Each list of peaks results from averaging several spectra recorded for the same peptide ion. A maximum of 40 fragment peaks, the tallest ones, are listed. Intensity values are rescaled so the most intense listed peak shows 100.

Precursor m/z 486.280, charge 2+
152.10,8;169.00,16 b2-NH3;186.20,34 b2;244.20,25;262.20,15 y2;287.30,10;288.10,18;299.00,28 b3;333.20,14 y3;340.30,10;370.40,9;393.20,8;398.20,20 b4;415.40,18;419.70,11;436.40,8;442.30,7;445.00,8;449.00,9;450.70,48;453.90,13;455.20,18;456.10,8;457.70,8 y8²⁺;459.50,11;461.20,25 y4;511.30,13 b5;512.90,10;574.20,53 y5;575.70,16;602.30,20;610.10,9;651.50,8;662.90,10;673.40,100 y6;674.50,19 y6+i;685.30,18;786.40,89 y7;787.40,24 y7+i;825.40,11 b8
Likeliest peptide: GQIVLQADK
How sure: 99%
Modified residues: none
Chemical formula: C42H74N12O14
Explained intensity: 58%
Bonds covered: 8 of 8
Protein: Protein phosphatase PP2A regulatory subunit B (pab1, Q12702)
Order not fixed by the main ion series: none

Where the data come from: Taxonomy: Schizosaccharomyces pombe. Fragmentation = CID. Fragment tolerance: 0.5 m/z.